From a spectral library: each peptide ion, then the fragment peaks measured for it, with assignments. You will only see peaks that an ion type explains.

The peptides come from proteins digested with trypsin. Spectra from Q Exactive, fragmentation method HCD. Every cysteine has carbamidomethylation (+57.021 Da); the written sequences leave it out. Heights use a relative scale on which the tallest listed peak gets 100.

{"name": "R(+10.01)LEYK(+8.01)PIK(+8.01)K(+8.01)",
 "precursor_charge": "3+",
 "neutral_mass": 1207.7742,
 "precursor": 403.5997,
 "peak_mz": [102.056, 136.076, 137.117, 155.127, 251.190, 273.225, 291.236, 381.249, 409.244, 501.374, 544.314, 572.307, 708.417],
 "int": [5, 23, 100, 12, 5, 4, 11, 8, 21, 12, 11, 10, 8],
 "ion": ["E immonium", "Y immonium", "y1-H2O", "y1", "y4++", "y2-H2O", "y2", "a3", "b3", "y4", "a4", "b4", "b5"]}
Estimated probability: 99%

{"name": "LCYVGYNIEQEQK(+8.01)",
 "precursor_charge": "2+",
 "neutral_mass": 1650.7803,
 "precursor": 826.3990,
 "peak_mz": [101.071, 102.056, 136.076, 137.117, 155.127, 246.127, 266.159, 274.123, 283.186, 437.186, 523.262, 540.283, 651.315, 669.325, 896.449, 1059.510, 1116.550, 1215.589, 1378.669],
 "int": [15, 6, 77, 27, 10, 27, 8, 100, 6, 29, 9, 22, 9, 21, 21, 9, 55, 22, 14],
 "ion": ["Q immonium", "E immonium", "Y immonium", "y1-H2O", "y1", "a2", "y2-NH3", "b2", "y2", "b3", "y4-NH3", "y4", "y5-H2O", "y5", "y7", "y8", "y9", "y10", "y11"]}
Estimated probability: 99%